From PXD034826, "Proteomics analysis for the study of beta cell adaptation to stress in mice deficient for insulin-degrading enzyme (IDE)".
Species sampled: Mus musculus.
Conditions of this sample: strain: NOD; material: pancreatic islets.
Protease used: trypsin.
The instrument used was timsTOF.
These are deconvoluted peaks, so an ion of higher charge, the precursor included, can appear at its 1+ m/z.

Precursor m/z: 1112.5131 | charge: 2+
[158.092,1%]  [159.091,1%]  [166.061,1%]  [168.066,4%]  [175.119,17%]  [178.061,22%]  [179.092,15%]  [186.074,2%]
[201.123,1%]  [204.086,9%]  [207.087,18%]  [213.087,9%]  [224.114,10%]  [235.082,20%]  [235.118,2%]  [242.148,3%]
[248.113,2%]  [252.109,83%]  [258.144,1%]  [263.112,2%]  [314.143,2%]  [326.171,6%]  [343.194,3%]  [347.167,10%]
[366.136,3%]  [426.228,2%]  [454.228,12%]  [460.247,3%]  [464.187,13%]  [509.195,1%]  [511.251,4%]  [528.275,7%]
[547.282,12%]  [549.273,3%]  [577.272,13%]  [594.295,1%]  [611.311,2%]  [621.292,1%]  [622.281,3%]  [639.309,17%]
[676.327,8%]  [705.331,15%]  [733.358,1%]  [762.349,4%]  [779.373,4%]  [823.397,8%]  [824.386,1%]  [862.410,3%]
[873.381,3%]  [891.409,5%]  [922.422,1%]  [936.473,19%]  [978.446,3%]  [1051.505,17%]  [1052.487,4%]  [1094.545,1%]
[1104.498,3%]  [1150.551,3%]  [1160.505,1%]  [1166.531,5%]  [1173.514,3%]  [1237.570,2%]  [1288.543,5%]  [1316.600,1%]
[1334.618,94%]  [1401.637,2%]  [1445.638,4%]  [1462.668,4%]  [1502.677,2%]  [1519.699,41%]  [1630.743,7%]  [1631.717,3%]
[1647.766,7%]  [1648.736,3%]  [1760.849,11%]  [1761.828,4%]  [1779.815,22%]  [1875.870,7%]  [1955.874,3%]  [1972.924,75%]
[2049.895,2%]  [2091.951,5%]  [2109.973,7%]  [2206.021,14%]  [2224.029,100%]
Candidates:
1. (cam)-GHPDLQGQPADDIFESIGDR 65%
2. GH(cam)PDLQGQPADDIFESIGDR 20%
From protein: Protein ERGIC-53 (Lman1, Q9D0F3)
Residues: 318-337
Protein's organism: Mus musculus
Precursor neutral mass: 2223.012 Da
Ion assignments for the first candidate: 158.092 is y1-NH3, 175.119 is y1, 201.123 is SI internal, 213.087 is PD internal, 224.114 is a2, 235.118 is HP internal, 242.148 is LQ internal, 252.109 is b2, 258.144 is SIG internal, 314.143 is QGQ internal, 326.171 is PDL internal, 347.167 is y3, 454.228 is PDLQ internal, 460.247 is y4, 464.187 is b4, 511.251 is PDLQG internal, 547.282 is y5, 549.273 is a5, 577.272 is b5, 639.309 is PDLQGQ internal, 676.327 is y6, 705.331 is b6, 762.349 is b7, 823.397 is y7, 824.386 is y15²⁺, 873.381 is b8-NH3, 936.473 is y8, 978.446 is y18-NH3²⁺, 1051.505 is y9, 1166.531 is y10, 1173.514 is b11, 1237.570 is y11, 1288.543 is b12, 1316.600 is y12-H2O, 1334.618 is y12, 1401.637 is b13, 1445.638 is y13-NH3, 1462.668 is y13, 1502.677 is y14-NH3, 1519.699 is y14, 1630.743 is y15-NH3, 1647.766 is y15, 1760.849 is y16, 1875.870 is y17, 1955.874 is y18-NH3, 1972.924 is y18, 2049.895 is b19, 2091.951 is y19-H2O, 2109.973 is y19, 2224.029 is p